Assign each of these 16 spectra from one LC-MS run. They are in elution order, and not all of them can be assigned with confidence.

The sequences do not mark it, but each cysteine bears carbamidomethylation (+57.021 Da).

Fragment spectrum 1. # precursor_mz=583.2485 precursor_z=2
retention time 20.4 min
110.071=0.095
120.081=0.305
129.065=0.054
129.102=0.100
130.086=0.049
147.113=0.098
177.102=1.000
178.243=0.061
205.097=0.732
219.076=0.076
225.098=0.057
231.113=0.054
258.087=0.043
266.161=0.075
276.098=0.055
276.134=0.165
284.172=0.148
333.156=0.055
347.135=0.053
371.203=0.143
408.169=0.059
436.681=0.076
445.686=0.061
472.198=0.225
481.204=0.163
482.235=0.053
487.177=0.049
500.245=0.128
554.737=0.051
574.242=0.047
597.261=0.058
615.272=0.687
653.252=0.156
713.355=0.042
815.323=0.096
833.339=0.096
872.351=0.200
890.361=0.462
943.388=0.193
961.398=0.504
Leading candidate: GFAGW[Dioxidation]DESHK
Posterior probability: 90%
Other candidates: -
Mods: dioxidation on W5
Elemental formula: C51H68N14O18
Theoretical neutral mass: 1164.4836 Da
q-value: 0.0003
Residues the ladder does not order: none
Annotation: 110.071 immonium H | 120.081 immonium F | 129.065 int AG | 129.102 y1-H2O | 130.086 y1-NH3 | 147.113 y1 | 177.102 a2 | 205.097 b2 | 225.098 int SH | 266.161 y2-H2O | 276.098 int GW[Dioxidation] | 276.134 b3 | 284.172 y2 | 333.156 b4 | 347.135 int AGW[Dioxidation] | 371.203 y3 | 408.169 y6-H2O(2+) | 436.681 y7-H2O(2+) | 445.686 y7(2+) | 472.198 y8-H2O(2+) | 481.204 y8(2+) | 482.235 y4-H2O | 500.245 y4 | 554.737 y9(2+) | 574.242 precursor-H2O(2+) | 597.261 y5-H2O | 615.272 y5 | 815.323 y6-H2O | 833.339 y6 | 872.351 y7-H2O | 890.361 y7 | 943.388 y8-H2O | 961.398 y8

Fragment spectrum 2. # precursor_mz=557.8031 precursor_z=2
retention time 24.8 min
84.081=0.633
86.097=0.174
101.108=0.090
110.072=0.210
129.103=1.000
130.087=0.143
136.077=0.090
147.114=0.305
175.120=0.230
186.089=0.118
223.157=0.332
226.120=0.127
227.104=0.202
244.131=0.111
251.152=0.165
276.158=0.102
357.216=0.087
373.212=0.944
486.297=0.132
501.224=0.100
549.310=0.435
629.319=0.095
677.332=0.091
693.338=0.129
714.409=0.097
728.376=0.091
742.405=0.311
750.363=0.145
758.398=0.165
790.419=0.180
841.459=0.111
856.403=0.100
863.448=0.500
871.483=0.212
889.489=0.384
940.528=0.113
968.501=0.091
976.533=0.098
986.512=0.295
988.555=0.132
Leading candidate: KDIE[Methyl]EIPEK
Posterior probability: 45%
Other candidates: KDIEE[Methyl]IPEK - 40%
The doubt is over which residue is modified.
Annotation, taking the likeliest candidate: 84.081 immonium K-NH3 | 86.097 immonium L/I | 101.108 a1 | 129.103 y1-H2O | 130.087 y1-NH3 | 147.114 y1 | 226.120 b2-H2O | 227.104 b2-NH3 | 244.131 b2 | 276.158 y2 | 357.216 b3 | 373.212 y3 | 486.297 y4 | 501.224 int DIE[Methyl]E | 629.319 b5 | 714.409 a6 | 742.405 b6 | 758.398 y6 | 871.483 y7 | 968.501 b8 | 986.512 y8

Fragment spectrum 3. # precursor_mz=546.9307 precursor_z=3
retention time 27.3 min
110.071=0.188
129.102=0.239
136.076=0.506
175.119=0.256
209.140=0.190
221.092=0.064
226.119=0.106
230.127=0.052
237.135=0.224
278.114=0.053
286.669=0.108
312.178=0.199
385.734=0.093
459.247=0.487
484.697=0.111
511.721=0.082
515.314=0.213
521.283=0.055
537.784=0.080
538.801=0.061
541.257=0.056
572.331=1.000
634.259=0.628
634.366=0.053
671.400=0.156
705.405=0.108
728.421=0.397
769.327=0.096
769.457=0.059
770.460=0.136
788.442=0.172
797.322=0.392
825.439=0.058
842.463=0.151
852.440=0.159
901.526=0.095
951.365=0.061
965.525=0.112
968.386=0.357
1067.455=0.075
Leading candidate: HVQN[Ammonia-loss]GDYNGVLFHR
Posterior probability: 55%
Other candidates: HVQ[Ammonia-loss]NGDYNGVLFHR - 15%; none of these - 30%
The doubt is over which residue is modified.
Annotation, taking the likeliest candidate: 110.071 immonium H | 136.076 immonium Y | 175.119 y1 | 209.140 a2 | 230.127 y3(2+) | 237.135 b2 | 278.114 int YN | 286.669 y4(2+) | 312.178 y2 | 459.247 y3 | 484.697 b9(2+) | 541.257 precursor-NH3(3+) | 572.331 y4 | 634.259 b6 | 671.400 y5 | 728.421 y6 | 769.327 a7 | 797.322 b7 | 825.439 y7-NH3 | 842.463 y7 | 951.365 b9-NH3 | 968.386 b9 | 1067.455 b10

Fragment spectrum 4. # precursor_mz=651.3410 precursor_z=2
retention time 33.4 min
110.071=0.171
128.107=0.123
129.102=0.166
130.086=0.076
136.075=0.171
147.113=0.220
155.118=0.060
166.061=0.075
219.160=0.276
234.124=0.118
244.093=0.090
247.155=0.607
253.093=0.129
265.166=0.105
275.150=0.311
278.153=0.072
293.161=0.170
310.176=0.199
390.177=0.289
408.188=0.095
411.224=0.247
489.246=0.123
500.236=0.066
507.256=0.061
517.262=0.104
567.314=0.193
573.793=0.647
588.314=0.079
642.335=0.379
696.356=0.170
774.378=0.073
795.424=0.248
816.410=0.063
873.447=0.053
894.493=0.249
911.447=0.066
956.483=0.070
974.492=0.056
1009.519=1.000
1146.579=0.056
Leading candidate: [Acetyl]-LHDVVEGVTYK
Posterior probability: 85%
Other candidates: none of these - 15%
Mods: acetylation on the N-terminus
Elemental formula: C59H92N14O19
Theoretical neutral mass: 1300.6663 Da
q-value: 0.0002
Residues the ladder does not order: G7-V8
Annotation: 110.071 immonium H | 128.107 a1 | 129.102 y1-H2O | 130.086 y1-NH3 | 136.075 immonium Y | 147.113 y1 | 253.093 int HD | 265.166 a2 | 275.150 b2-H2O | 293.161 b2 | 310.176 y2 | 390.177 b3-H2O | 408.188 b3 | 411.224 y3 | 489.246 b4-H2O | 507.256 b4 | 567.314 y5 | 573.793 y10(2+) | 588.314 b5-H2O | 642.335 precursor-H2O(2+) | 696.356 y6 | 774.378 b7-H2O | 795.424 y7 | 873.447 b8-H2O | 894.493 y8 | 974.492 b9-H2O | 1009.519 y9 | 1146.579 y10

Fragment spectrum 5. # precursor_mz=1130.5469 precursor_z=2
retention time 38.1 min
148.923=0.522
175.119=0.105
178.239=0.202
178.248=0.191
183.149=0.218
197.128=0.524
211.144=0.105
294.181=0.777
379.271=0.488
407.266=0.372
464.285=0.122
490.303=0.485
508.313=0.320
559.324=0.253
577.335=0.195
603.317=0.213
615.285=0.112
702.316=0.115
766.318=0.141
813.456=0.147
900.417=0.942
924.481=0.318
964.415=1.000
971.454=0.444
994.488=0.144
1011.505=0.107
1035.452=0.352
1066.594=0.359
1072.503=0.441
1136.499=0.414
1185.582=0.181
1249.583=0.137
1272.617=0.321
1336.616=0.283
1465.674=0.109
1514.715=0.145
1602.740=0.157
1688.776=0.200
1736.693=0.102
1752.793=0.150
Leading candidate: [Delta:H(2)C(2)]-LGPLTSSNQSLTAPTSNNEM[Oxidation]R
Posterior probability: 90%
Other candidates: -
Mods: an acetaldehyde adduct on the N-terminus and oxidation on M20
Theoretical neutral mass: 2259.0801 Da
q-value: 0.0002
Residues the ladder does not order: L1-G2, S6-Q9, P14-T15, S16-M20
Annotation: 175.119 y1 | 183.149 int PL-CO | 197.128 b2 | 211.144 int PL | 294.181 b3 | 379.271 a4 | 407.266 b4 | 490.303 b5-H2O | 508.313 b5 | 577.335 b6-H2O | 615.285 y5-CH4SO | 702.316 y6-CH4SO | 766.318 y6 | 900.417 y8-CH4SO | 924.481 b9 | 964.415 y8 | 971.454 y9-CH4SO | 994.488 b10-NH3 | 1011.505 b10 | 1035.452 y9 | 1072.503 y10-CH4SO | 1136.499 y10 | 1185.582 y11-CH4SO | 1249.583 y11 | 1272.617 y12-CH4SO | 1336.616 y12 | 1514.715 y14-CH4SO | 1688.776 y16-CH4SO | 1752.793 y16

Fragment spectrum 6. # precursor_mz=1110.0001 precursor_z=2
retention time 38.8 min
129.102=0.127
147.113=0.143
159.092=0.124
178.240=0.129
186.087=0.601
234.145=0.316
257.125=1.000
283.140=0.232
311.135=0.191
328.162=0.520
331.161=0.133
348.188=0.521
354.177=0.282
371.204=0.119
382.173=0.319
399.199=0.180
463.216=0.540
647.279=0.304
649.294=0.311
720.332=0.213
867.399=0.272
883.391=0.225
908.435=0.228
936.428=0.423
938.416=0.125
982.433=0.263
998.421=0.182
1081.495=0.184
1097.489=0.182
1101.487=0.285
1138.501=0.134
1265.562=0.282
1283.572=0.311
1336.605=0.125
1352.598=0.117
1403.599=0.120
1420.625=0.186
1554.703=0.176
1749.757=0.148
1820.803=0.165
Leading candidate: ANAAAAGGTNHW[Oxidation]VDFAWDNSK
Posterior probability: 75%
Other candidates: none of these - 25%
Annotation: 129.102 y1-H2O | 147.113 y1 | 159.092 immonium W | 186.087 b2 | 234.145 y2 | 257.125 b3 | 311.135 b4-NH3 | 328.162 b4 | 331.161 y3-NH3 | 348.188 y3 | 371.204 a5 | 382.173 b5-NH3 | 399.199 b5 | 463.216 y4 | 649.294 y5 | 720.332 y6 | 867.399 y7 | 908.435 a11 | 936.428 b11 | 982.433 y8 | 1081.495 y9 | 1101.487 precursor-NH3(2+) | 1138.501 b12 | 1265.562 y10-H2O | 1283.572 y10 | 1352.598 b14 | 1403.599 y11-NH3 | 1420.625 y11 | 1749.757 y15 | 1820.803 y16

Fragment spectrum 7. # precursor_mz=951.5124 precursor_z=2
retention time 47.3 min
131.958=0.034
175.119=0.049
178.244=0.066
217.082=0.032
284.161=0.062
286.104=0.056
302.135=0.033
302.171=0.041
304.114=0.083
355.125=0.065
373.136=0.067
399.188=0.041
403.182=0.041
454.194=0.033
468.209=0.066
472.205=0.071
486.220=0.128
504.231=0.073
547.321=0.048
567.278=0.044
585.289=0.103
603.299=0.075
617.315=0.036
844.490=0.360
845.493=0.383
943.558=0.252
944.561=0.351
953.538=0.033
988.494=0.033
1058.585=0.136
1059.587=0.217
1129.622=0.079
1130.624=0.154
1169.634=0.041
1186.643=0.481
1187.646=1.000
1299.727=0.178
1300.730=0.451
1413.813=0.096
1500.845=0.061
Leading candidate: VSDTSLIGADVPSITTGLR
Posterior probability: 99%
Other candidates: -
Mods: none
Elemental formula: C81H140N22O30
Theoretical neutral mass: 1901.0106 Da
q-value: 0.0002
Termini: one end was not made by the enzyme
Residues the ladder does not order: V1-D3, S5-L6, P12-I14, T15-L18
Annotation: 175.119 y1 | 284.161 int VPS | 286.104 int SDT-H2O | 302.135 b3 | 302.171 int TSL | 304.114 int SDT | 399.188 int DVPS | 403.182 b4 | 472.205 b5-H2O | 547.321 y5 | 585.289 b6-H2O | 603.299 b6 | 844.490 y8 | 845.493 y8 13C | 943.558 y9 | 1058.585 y10 | 1129.622 y11 | 1186.643 y12 | 1299.727 y13

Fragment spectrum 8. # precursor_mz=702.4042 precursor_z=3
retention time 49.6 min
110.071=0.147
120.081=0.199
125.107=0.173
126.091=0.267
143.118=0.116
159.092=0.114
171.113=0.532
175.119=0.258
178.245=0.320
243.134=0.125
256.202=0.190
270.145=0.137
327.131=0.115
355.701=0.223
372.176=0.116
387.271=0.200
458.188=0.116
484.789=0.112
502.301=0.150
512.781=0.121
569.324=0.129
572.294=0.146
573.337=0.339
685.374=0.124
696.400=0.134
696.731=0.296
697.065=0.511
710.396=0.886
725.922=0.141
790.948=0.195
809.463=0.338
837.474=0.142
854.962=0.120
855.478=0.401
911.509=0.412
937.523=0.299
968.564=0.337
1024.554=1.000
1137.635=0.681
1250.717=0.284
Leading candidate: [Acetyl]-KILEESLIISQVHADLVR
Posterior probability: 90%
Other candidates: -
Mods: acetylation on the N-terminus
Elemental formula: C94H161N25O29
Theoretical neutral mass: 2104.1892 Da
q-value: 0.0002
Residues the ladder does not order: S6-L7, L16-V17
Annotation: 110.071 immonium H | 143.118 a1 | 171.113 b1 | 175.119 y1 | 243.134 int LE | 256.202 a2 | 355.701 y6(2+) | 372.176 int LEE | 387.271 y3 | 484.789 b8(2+) | 502.301 y4 | 512.781 y9(2+) | 569.324 y10(2+) | 573.337 y5 | 696.400 precursor-H2O(3+) | 696.731 precursor-NH3(3+) | 697.065 precursor-NH3(3+) 13C | 710.396 y6 | 725.922 y13(2+) | 809.463 y7 | 837.474 b7-H2O | 854.962 y15(2+) | 855.478 b7 | 911.509 y16(2+) | 937.523 y8 | 968.564 b8 | 1024.554 y9 | 1137.635 y10 | 1250.717 y11

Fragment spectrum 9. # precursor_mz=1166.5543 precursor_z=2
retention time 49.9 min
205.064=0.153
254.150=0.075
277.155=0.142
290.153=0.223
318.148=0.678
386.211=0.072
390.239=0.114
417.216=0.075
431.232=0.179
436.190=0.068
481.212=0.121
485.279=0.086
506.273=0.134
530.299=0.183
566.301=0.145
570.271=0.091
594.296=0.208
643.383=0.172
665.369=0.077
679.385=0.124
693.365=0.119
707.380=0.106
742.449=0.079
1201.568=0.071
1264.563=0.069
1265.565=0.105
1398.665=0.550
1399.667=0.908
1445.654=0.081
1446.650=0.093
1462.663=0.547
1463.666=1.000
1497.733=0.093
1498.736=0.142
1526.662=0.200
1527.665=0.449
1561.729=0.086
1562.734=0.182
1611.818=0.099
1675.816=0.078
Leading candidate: M[Oxidation]GILYLVPTPVGNMEDM[Dioxidation]TFR
Posterior probability: 20%
Other candidates: M[Oxidation]GILYLVPTPVGNM[Dioxidation]EDMTFR - 20%; none of these - 60%
The doubt is over which residue is modified.
Annotation, taking the likeliest candidate: 205.064 b2 | 254.150 b3-CH4SO | 290.153 a3 | 318.148 b3 | 390.239 int ILY | 431.232 b4 | 530.299 b5-CH4SO | 566.301 a5 | 594.296 b5 | 643.383 b6-CH4SO | 679.385 a6 | 707.380 b6 | 742.449 b7-CH4SO | 1526.662 y13

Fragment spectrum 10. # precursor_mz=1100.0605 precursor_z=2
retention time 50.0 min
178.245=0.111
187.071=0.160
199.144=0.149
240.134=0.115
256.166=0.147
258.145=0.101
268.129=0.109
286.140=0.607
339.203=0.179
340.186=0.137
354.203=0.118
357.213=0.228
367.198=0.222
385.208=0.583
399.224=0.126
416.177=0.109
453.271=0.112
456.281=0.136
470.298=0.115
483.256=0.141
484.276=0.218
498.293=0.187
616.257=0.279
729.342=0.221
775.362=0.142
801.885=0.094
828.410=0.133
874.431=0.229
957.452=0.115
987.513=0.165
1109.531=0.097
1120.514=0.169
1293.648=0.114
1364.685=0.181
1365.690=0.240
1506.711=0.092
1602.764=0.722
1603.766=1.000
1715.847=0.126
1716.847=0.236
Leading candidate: EGVVVLPSGLQYEVIAEGN[Ammonia-loss]DK
Posterior probability: 70%
Other candidates: none of these - 30%
Annotation: 187.071 b2 | 199.144 int VV | 256.166 int GVV | 258.145 a3 | 268.129 b3-H2O | 286.140 b3 | 357.213 a4 | 367.198 b4-H2O | 385.208 b4 | 416.177 y4 | 456.281 a5 | 483.256 int PSGLQ | 484.276 b5 | 616.257 y6 | 729.342 y7 | 801.885 y15(2+) | 828.410 y8 | 957.452 y9 | 1120.514 y10 | 1602.764 y15 | 1603.766 y15 13C | 1715.847 y16 | 1716.847 y16 13C

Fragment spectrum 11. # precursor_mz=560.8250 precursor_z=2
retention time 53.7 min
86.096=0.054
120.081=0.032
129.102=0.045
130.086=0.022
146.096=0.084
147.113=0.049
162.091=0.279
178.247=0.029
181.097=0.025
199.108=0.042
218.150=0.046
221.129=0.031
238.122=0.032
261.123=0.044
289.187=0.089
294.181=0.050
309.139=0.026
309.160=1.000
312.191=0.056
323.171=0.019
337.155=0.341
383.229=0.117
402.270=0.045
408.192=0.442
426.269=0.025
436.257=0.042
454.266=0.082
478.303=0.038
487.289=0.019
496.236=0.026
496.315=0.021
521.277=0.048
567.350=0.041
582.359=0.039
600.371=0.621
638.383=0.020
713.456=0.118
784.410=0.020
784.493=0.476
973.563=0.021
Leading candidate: not identified

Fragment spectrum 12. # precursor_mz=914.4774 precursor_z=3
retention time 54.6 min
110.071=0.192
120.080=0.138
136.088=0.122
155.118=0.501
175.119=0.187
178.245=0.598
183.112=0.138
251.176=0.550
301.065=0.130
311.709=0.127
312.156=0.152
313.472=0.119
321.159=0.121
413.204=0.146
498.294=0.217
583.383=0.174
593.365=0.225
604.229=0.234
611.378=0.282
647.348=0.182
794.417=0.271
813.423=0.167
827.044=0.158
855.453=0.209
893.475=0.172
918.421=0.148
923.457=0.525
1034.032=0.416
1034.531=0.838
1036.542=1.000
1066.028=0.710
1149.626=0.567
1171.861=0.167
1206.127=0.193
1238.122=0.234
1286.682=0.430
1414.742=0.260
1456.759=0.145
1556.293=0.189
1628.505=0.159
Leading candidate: [Delta:H(2)C(2)]-IKETLPM[Oxidation]TEEIQHIIEFVQASSR
Posterior probability: 85%
Other candidates: none of these - 15%
Mods: an acetaldehyde adduct on the N-terminus and oxidation on M7
Theoretical neutral mass: 2740.4106 Da
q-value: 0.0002
Residues the ladder does not order: I1-T4, P6-I11, V18-S22
Annotation: 110.071 immonium H | 120.080 immonium F | 175.119 y1 | 251.176 b2-NH3 | 498.294 b4 | 583.383 a5 | 593.365 b5-H2O | 604.229 int PM[Oxidation]TEE | 611.378 b5 | 647.348 y6 | 794.417 y7 | 923.457 y8 | 1034.032 y18-CH4SO(2+) | 1034.531 y18-CH4SO(2+) 13C | 1036.542 y9 | 1066.028 y18(2+) | 1149.626 y10 | 1286.682 y11 | 1414.742 y12

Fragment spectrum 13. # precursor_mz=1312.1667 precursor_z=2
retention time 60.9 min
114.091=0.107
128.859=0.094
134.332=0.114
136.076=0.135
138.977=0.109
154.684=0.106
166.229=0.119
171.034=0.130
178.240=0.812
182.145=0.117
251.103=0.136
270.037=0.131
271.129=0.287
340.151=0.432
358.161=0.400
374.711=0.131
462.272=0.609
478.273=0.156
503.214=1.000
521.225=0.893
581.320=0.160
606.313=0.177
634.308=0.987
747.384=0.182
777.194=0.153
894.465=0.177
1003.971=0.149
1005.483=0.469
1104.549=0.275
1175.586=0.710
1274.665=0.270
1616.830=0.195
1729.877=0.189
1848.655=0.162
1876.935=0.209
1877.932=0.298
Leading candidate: [Acetyl]-VESYLLFNNNLVAVMSSTHPFAK
Posterior probability: 90%
Other candidates: -
Mods: acetylation on the N-terminus
Elemental formula: C120H183N29O35S
Theoretical neutral mass: 2622.3152 Da
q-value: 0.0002
Residues the ladder does not order: V1-E2, N8-L11, M15-H19, P20-K23
Annotation: 114.091 a1 | 136.076 immonium Y | 251.103 int SY | 271.129 b2 | 340.151 b3-H2O | 358.161 b3 | 462.272 y4 | 503.214 b4-H2O | 521.225 b4 | 606.313 a5 | 634.308 b5 | 747.384 b6 | 894.465 b7 | 1005.483 y9 | 1104.549 y10 | 1175.586 y11 | 1274.665 y12 | 1729.877 y16 | 1876.935 y17 | 1877.932 y17 13C

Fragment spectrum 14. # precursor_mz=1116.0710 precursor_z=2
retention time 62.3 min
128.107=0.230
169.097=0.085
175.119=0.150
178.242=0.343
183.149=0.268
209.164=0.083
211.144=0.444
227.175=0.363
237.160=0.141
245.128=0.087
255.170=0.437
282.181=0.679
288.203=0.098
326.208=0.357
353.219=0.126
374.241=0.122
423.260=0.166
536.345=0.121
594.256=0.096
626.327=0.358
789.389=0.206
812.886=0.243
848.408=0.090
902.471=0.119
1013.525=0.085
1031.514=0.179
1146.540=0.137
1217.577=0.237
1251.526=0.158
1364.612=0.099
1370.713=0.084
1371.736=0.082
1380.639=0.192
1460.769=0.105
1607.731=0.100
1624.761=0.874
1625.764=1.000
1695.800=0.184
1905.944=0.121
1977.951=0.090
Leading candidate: [Formyl]-LIAPLAPFYADELYHDLGGK
Posterior probability: 80%
Other candidates: none of these - 20%
Annotation: 169.097 int AP | 183.149 int PL-CO | 211.144 int PL | 227.175 a2 | 237.160 b2-H2O | 245.128 int PF | 255.170 b2 | 282.181 int IAP | 326.208 b3 | 353.219 int APLA | 374.241 y4 | 423.260 b4 | 536.345 b5 | 594.256 int PFYAD | 626.327 y6 | 789.389 y7 | 812.886 y14(2+) | 848.408 y15(2+) | 902.471 y8 | 1031.514 y9 | 1146.540 y10 | 1217.577 y11 | 1380.639 y12 | 1607.731 y14-NH3 | 1624.761 y14 | 1625.764 y14 13C | 1695.800 y15 | 1905.944 y17

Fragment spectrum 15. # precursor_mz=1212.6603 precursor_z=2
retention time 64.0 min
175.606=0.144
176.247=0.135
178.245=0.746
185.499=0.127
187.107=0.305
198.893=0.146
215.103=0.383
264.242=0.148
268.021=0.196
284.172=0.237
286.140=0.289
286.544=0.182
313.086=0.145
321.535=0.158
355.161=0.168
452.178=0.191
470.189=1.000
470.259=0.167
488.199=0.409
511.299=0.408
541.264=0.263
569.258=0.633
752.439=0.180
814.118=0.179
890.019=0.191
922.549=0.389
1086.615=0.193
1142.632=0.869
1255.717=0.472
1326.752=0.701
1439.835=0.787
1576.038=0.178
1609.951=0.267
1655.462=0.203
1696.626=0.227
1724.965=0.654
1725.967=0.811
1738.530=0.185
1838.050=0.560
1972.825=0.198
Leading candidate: DVEGSVIN[Deamidated]GIIALGYGLLQGVAHK
Posterior probability: 90%
Other candidates: -
Mods: deamidation on N8
Elemental formula: C109H178N28O34
Theoretical neutral mass: 2423.3060 Da
Residues the ladder does not order: D1-V2, E3-S5, G9-I10, G14-Y15, G16-L17, L18-Q19, G20-A22, H23-K24
Annotation: 187.107 a2 | 215.103 b2 | 284.172 y2 | 286.140 int VEG | 470.189 b5-H2O | 488.199 b5 | 511.299 y5 | 569.258 b6-H2O | 752.439 y7 | 922.549 y9 | 1142.632 y11 | 1255.717 y12 | 1326.752 y13 | 1439.835 y14 | 1609.951 y16 | 1724.965 y17 | 1725.967 y17 13C | 1838.050 y18

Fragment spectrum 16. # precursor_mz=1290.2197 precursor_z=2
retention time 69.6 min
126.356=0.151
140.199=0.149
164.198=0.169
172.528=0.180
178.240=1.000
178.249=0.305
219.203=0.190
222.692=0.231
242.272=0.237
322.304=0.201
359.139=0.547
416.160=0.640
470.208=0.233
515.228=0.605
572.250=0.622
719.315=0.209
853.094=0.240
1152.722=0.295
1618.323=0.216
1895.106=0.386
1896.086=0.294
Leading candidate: [Acetyl]-NAMGVGIPGTGM[Oxidation]IGLPIAISLGALIGK
Posterior probability: 30%
Other candidates: [Acetyl]-NAMGVGIP[Oxidation]GTGMIGLPIAISLGALIGK - 5%; none of these - 65%
The doubt is over which residue is modified.
Annotation, taking the likeliest candidate: 359.139 b3 | 416.160 b4 | 515.228 b5 | 572.250 b6 | 1895.106 y20

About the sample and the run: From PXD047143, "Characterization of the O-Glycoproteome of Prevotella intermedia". Sample origin: Prevotella intermedia ATCC 25611 = DSM 20706. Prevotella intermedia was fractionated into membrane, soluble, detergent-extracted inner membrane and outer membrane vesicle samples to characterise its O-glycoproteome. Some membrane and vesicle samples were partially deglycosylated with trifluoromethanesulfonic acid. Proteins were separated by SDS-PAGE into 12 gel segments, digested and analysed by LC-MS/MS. Recorded for this sample: strain: ATCC 25611. The peptides come from proteins digested with trypsin. Precursors were fragmented using HCD; instrument: Orbitrap Fusion Lumos.